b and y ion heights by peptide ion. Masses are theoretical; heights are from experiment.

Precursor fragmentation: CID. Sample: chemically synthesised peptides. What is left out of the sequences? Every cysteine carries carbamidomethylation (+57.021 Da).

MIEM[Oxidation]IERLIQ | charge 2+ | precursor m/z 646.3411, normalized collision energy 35
260.1605 / 7 y2+
373.2445 / 3 y3+
374.1744 / 2 b3+
460.2224 / 11 b7++
516.7645 / 40 b8++
521.2098 / 2 b4+
524.2788 / 5 y8++
529.3456 / 6 y4+
573.3065 / 47 b9++
580.8208 / 4 y9++
634.2939 / 5 b5+
658.3882 / 6 y5+
763.3365 / 4 b6+
771.4723 / 2 y6+
918.5077 / 2 y7+
919.4376 / 12 b7+
1032.5216 / 40 b8+
1047.5503 / 4 y8+
1145.6057 / 100 b9+

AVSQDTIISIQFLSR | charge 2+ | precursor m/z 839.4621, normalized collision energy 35
262.1510 / 10 y2+
375.2350 / 8 y3+
386.2034 / 2 b4+
482.2847 / 3 y8++
501.2303 / 7 b5+
522.3035 / 30 y4+
602.2780 / 7 b6+
650.3621 / 55 y5+
710.8934 / 4 y12++
715.3621 / 33 b7+
754.4094 / 27 y13++
763.4461 / 24 y6+
803.9436 / 4 y14++
828.4462 / 30 b8+
850.4781 / 95 y7+
915.4782 / 8 b9+
963.5622 / 100 y8+
1028.5623 / 10 b10+
1076.6462 / 15 y9+
1156.6208 / 9 b11+
1177.6940 / 11 y10+
1292.7208 / 9 y11+
1303.6892 / 5 b12+
1416.7733 / 10 b13+
1503.8053 / 3 b14+
1507.8115 / 2 y13+

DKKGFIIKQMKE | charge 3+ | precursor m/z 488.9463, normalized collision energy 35
148.0604 / 30 y1+
215.1264 / 3 b4++
244.1292 / 8 b2+
276.1554 / 27 y2+
332.1783 / 11 y5++
345.2027 / 11 b6++
372.2242 / 5 b3+
388.7204 / 41 y6++
401.7447 / 27 b7++
407.1959 / 30 y3+
429.2456 / 8 b4+
445.2624 / 100 y7++
465.7922 / 41 b8++
518.7966 / 16 y8++
529.8215 / 8 b9++
535.2545 / 14 y4+
547.3074 / 38 y9++
576.3140 / 8 b5+
595.3417 / 24 b10++
611.3549 / 84 y10++
659.3892 / 92 b11++
663.3494 / 27 y5+
675.4023 / 5 y11++
689.3981 / 14 b6+
776.4335 / 8 y6+
802.4822 / 11 b7+

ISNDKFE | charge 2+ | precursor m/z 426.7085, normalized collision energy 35
148.0604 / 7 y1+
201.1234 / 36 b2+
295.1288 / 6 y2+
315.1663 / 1 b3+
326.6505 / 1 y5++
353.1819 / 1 b6++
370.1665 / 3 y6++
538.2507 / 11 y4+
558.2882 / 4 b5+
652.2937 / 100 y5+
705.3566 / 15 b6+
739.3257 / 57 y6+

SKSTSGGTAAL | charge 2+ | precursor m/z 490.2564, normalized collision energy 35
203.1390 / 24 y2+
216.1343 / 21 b2+
246.1266 / 2 b5++
274.1761 / 5 y3+
303.1663 / 4 b3+
353.6719 / 1 b8++
375.2238 / 7 y4+
389.1905 / 10 b9++
404.2140 / 20 b4+
424.7090 / 47 b10++
432.2453 / 18 y5+
446.7404 / 3 y10++
548.2675 / 6 b6+
576.2988 / 19 y7+
605.2889 / 7 b7+
677.3464 / 8 y8+
706.3366 / 19 b8+
764.3785 / 44 y9+
777.3737 / 57 b9+
848.4108 / 100 b10+

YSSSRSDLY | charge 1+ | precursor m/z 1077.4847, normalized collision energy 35
581.2678 / 8 b5+
653.3253 / 1 y5+
668.2998 / 3 b6+
740.3574 / 3 y6+
783.3268 / 100 b7+
827.3893 / 3 y7+
896.4108 / 17 b8+
914.4214 / 25 y8+

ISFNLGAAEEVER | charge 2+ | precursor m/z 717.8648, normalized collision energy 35
304.1616 / 4 y2+
403.2299 / 5 y3+
462.2347 / 14 b4+
532.2725 / 12 y4+
544.2725 / 1 y10++
575.3188 / 21 b5+
617.8068 / 25 y11++
632.3402 / 4 b6+
661.3151 / 25 y5+
703.3774 / 6 b7+
732.3522 / 34 y6+
774.4145 / 3 b8+
803.3893 / 19 y7+
860.4108 / 100 y8+
903.4570 / 3 b9+
973.4949 / 15 y9+
1032.4996 / 2 b10+
1087.5378 / 9 y10+
1131.5681 / 2 b11+
1234.6062 / 3 y11+
1260.6107 / 3 b12+
1321.6383 / 1 y12+

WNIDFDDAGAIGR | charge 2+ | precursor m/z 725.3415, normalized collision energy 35
232.1404 / 14 y2+
301.1295 / 34 b2+
345.2245 / 16 y3+
414.2136 / 15 b3+
416.2616 / 10 y4+
461.2249 / 1 y9++
473.2831 / 30 y5+
518.7383 / 2 y10++
529.2405 / 16 b4+
544.3202 / 28 y6+
575.2804 / 8 y11++
632.3018 / 19 y12++
659.3471 / 42 y7+
676.3090 / 15 b5+
774.3741 / 57 y8+
791.3359 / 9 b6+
906.3629 / 13 b7+
921.4424 / 53 y9+
977.4000 / 14 b8+
1034.4214 / 3 b9+
1036.4694 / 100 y10+
1105.4585 / 8 b10+
1149.5535 / 73 y11+
1218.5426 / 14 b11+
1263.5964 / 8 y12+
1275.5641 / 12 b12+